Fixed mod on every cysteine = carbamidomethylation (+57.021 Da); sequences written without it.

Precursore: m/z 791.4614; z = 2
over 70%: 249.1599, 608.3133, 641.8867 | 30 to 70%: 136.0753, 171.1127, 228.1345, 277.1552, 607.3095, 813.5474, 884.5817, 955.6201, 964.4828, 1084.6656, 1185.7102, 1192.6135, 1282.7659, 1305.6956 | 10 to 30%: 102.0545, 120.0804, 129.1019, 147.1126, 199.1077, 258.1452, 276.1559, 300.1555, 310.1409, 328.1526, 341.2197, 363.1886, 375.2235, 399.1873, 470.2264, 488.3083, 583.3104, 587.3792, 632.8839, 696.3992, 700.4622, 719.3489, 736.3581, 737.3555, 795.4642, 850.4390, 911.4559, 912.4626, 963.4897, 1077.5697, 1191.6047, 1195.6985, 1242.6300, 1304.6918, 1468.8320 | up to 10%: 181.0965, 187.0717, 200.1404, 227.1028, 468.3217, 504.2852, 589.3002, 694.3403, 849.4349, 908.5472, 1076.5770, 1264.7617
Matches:
1. LGEPTEAALLVLVEK (secure)
Elemental formula: C72H124N16O23 | Monoisotopic mass: 1580.9025 Da | Cleavages seen: 14 of 14 | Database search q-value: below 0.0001 | Precursor neutral mass: 1580.908 Da | Order taken from the database: none
Annotation: 102.0545 is immonium E | 129.1019 is y1-H2O | 147.1126 is y1 | 171.1127 is b2 | 258.1452 is y2-H2O | 276.1559 is y2 | 300.1555 is b3 | 310.1409 is int EPT-H2O | 328.1526 is int EPT | 375.2235 is y3 | 399.1873 is int PTEA | 470.2264 is int PTEAA | 488.3083 is y4 | 583.3104 is int PTEAAL | 587.3792 is y5 | 632.8839 is y12-H2O++ | 641.8867 is y12++ | 700.4622 is y6 | 813.5474 is y7 | 884.5817 is y8 | 955.6201 is y9 | 1084.6656 is y10 | 1185.7102 is y11 | 1264.7617 is y12-H2O | 1282.7659 is y12 | 1468.8320 is y14

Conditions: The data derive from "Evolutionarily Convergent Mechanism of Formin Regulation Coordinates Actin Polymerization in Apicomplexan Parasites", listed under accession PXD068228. The specimen is from Toxoplasma gondii ME49. The sample: strain: ME49; extract: in-gel tryptic digest. Digest: trypsin. Instrument for these spectra: Orbitrap Eclipse.